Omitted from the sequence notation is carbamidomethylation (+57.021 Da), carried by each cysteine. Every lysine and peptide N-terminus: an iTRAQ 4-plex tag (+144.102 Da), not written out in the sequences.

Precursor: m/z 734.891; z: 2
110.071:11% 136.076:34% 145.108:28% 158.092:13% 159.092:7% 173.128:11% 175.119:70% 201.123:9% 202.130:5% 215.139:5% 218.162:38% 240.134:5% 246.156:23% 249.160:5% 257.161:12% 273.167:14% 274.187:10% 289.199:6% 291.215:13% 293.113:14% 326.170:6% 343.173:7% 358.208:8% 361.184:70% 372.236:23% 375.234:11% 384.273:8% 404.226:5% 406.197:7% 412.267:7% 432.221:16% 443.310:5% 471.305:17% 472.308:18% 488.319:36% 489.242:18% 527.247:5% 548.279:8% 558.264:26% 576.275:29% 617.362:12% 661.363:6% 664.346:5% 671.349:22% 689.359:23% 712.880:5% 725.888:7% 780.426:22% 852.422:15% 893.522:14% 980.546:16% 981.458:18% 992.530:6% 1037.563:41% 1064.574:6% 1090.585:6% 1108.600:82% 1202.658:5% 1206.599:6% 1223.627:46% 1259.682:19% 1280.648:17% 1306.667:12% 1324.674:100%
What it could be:
- TDAGSLYELTVR, probability 0.99
Elemental formula: C61[13C]3H105N16[15N]O22; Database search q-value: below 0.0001; Protein match: F-box only protein 2 (Fbxo2, Q80UW2); Location: 215-226
What each peak is: 175.119 is y1; 274.187 is y2; 375.234 is y3; 488.319 is y4; 617.362 is y5; 780.426 is y6; 980.546 is y8; 1037.563 is y9; 1108.600 is y10; 1223.627 is y11; 246.156 is b1; 361.184 is b2; 432.221 is b3; 489.242 is b4; 576.275 is b5; 689.359 is b6; 852.422 is b7; 981.458 is b8; 158.092 is y1-NH3; 257.161 is y2-NH3; 358.208 is y3-NH3; 1090.585 is y10-H2O; 1206.599 is y11-NH3; 343.173 is b2-H2O; 558.264 is b5-H2O; 671.349 is b6-H2O; 218.162 is a1; 404.226 is a3; 548.279 is a5; 661.363 is a6; 725.888 is parent-H2O++; 173.128 is int SL-CO; 201.123 is int SL; 215.139 is int LT; 293.113 is int YE; 406.197 is int LYE; 136.076 is immonium Y; 145.108 is intact tag

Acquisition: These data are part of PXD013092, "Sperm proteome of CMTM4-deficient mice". This one is from Mus musculus. The sample: material: sperm; itraq mix: Cmtm4 knockout and wild type. Proteolytic enzyme: trypsin. Data acquired on Q Exactive.